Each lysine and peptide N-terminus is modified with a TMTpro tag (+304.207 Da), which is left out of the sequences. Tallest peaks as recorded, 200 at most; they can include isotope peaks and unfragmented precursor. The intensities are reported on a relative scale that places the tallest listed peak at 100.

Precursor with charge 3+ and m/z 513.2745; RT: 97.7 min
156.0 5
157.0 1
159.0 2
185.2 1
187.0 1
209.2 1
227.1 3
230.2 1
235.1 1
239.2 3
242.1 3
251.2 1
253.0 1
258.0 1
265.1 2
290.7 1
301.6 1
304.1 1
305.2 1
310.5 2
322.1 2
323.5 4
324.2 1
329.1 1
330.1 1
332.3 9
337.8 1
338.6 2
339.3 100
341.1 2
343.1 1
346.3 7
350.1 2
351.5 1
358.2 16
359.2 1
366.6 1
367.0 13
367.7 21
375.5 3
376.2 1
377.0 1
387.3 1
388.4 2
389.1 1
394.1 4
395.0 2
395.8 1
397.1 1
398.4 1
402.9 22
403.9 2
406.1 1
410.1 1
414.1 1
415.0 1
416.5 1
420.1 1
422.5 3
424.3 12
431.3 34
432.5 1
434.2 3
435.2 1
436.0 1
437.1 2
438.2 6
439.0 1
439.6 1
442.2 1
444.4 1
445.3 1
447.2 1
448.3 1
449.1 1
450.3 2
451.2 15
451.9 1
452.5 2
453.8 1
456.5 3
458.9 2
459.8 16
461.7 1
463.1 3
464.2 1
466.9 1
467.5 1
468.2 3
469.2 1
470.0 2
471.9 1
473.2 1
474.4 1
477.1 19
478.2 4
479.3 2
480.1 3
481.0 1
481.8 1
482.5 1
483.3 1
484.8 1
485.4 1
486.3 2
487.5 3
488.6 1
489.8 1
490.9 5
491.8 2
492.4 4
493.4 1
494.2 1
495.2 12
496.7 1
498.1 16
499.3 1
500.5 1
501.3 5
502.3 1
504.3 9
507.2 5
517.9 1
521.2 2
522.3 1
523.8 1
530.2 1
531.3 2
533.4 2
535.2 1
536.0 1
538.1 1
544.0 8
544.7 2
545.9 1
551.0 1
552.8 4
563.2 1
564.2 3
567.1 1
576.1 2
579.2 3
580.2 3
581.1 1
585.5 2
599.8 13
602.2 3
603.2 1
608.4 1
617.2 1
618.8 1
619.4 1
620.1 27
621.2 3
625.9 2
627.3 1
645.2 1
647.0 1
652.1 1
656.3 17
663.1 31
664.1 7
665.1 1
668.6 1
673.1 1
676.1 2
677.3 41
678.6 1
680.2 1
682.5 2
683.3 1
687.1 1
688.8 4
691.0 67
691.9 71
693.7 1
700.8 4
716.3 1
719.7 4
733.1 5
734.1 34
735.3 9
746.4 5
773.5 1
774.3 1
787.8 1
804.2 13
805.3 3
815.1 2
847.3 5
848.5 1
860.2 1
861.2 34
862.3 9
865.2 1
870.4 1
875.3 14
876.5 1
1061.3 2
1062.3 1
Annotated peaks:
- 332.3: y5++
- 367.7: y6++
- 402.9: b5++
- 424.3: y7++
- 434.2: b1
- 438.2: b6++
- 459.8: y8++
- 463.1: a2
- 477.1: y4
- 478.2: y4 isotope
- 552.8: y10++
- 599.8: b8++
- 602.2: b3-H2O
- 603.2: b3-H2O isotope
- 620.1: b3
- 621.2: b3 isotope
- 656.3: b9++
- 663.1: y5
- 664.1: y5 isotope
- 691.0: b4
- 691.9: b10++
- 734.1: y6
- 735.3: y6 isotope
- 804.2: b5
- 805.3: b5 isotope
- 847.3: y7
- 848.5: y7 isotope
- 875.3: b6
- 876.5: b6 isotope
Candidate sequences:
1. EGEAIAWHLAH [99%]
Modifications: only the fixed ones
Calculated mass: 1536.8010 Da
Share of listed intensity explained: 44%
Bond coverage: 9 of 10
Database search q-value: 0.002
Measured neutral mass: 1536.802 Da
Residues whose order the peaks leave open: G2-E3

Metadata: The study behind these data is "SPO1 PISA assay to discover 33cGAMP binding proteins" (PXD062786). Sample: Bacillus phage SPO1. Infected lysate plus ligand (200 µM) heated 48–58 °C; soluble fraction reduced, alkylated, precipitated, trypsin/LysC digested, TMTpro 16-plex labelled, pooled, high-pH fractionated (6); Orbitrap Eclipse with FAIMS, 180-min nanoLC, SPS-MS3 quantification. Conditions of this sample: material: phage-infected cell lysate; extract: soluble protein after heat treatment (PISA); multiplexed conditions: buffer control, 3′3′-cGAMP 200 µM, 3′3′-cGG 200 µM; heat gradient 48–58 °C. Digestion protease: trypsin. The mass spectrometer used was Orbitrap Eclipse, with CID as the fragmentation method. Fragment tolerance: 0.5 m/z.